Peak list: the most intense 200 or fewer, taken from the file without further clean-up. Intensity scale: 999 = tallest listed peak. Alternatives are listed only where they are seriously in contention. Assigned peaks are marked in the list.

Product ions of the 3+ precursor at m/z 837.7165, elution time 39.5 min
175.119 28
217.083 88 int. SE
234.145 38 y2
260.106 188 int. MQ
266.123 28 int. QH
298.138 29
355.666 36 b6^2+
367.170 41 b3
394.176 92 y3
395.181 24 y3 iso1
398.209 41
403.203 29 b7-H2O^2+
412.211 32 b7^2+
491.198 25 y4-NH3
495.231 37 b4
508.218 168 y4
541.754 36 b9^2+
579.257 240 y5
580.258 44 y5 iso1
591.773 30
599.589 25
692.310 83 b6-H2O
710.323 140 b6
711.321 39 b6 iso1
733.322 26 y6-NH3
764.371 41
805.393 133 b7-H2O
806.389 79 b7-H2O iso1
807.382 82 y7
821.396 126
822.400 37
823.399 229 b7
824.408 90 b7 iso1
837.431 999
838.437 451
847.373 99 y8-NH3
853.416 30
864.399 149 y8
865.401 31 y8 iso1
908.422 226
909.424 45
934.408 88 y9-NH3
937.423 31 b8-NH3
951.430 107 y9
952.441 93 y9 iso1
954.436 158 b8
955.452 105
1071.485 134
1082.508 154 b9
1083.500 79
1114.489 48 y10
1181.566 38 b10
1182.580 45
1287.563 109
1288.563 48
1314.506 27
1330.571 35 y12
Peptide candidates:
1. TQHQNTIMQVSEYSGGK[Carbamyl]ANC[Carbamidomethyl]SK - very likely, 90%
Formula: C101H163N33O38S2
Calculated monoisotopic mass: 2510.1278 Da
Organism: Dreissena polymorpha
Order taken from the database: T1-H3, N5-T6, S11-E12, G16-K17, S21-K22

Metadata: The sample was sourced from Dreissena polymorpha. The peptides come from proteins digested with trypsin. For these measurements the instrument was Q Exactive HF.